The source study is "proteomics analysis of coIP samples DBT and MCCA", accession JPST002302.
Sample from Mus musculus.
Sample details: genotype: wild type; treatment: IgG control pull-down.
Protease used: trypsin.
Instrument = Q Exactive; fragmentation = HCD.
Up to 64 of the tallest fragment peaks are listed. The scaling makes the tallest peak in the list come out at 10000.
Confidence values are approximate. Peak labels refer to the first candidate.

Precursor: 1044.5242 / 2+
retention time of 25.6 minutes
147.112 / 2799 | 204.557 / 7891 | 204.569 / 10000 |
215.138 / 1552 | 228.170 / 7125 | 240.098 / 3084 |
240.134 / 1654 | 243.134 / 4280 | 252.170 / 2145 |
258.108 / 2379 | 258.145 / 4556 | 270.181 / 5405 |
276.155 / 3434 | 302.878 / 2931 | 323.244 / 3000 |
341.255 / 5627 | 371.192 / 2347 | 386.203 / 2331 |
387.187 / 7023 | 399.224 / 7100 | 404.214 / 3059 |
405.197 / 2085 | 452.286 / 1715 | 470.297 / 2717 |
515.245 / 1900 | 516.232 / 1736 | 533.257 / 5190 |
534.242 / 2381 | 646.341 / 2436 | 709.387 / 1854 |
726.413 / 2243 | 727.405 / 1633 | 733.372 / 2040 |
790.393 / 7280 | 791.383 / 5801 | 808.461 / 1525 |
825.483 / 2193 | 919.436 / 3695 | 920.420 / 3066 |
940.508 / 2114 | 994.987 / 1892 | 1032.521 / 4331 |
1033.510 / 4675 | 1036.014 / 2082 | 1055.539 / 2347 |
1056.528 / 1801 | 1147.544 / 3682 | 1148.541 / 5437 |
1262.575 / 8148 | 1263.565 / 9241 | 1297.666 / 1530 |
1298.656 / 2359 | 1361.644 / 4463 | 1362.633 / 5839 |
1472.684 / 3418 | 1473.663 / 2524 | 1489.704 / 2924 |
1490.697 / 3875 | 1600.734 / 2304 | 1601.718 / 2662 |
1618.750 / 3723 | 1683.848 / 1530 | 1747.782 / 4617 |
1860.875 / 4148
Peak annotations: none made
Suggested sequence: not identified